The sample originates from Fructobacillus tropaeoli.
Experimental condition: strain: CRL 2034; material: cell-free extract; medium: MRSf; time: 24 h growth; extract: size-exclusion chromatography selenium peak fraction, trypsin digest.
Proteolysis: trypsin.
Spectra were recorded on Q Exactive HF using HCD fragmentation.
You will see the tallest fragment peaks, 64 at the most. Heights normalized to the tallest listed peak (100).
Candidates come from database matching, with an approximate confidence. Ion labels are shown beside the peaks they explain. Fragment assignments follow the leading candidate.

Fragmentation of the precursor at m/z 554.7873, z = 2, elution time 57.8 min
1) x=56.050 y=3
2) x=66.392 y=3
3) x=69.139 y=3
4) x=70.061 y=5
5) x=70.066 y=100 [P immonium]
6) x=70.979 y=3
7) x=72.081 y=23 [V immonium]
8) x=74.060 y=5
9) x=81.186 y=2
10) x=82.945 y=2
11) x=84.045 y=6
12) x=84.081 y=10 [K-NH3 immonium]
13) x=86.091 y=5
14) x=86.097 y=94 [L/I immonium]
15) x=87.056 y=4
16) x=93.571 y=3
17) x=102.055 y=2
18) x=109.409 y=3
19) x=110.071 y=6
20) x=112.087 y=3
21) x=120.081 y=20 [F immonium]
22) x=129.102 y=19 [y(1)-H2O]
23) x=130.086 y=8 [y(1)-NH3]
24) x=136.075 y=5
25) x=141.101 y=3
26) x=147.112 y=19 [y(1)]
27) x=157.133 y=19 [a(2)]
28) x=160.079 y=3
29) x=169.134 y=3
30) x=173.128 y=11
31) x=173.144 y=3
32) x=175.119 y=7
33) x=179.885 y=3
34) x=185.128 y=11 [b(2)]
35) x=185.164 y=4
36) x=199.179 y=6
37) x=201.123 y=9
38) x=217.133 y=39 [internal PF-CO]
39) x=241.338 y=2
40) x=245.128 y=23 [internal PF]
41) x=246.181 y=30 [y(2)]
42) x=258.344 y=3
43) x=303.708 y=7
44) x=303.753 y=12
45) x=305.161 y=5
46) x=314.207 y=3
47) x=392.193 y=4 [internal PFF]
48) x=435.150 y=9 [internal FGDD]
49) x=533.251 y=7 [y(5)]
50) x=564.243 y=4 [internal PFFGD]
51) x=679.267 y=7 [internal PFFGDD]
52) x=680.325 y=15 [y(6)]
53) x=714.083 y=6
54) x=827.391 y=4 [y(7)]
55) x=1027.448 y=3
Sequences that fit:
- LAPFFGDDVK (prob. 99%)
Modifications: none | Molecular formula: C53H77N11O15 | Theoretical neutral mass: 1107.5601 Da | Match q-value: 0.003 | Neutral mass: 1107.560 Da | Cleavage: one end was not made by the enzyme | Stretches of unproven order: L1-A2, G6-D8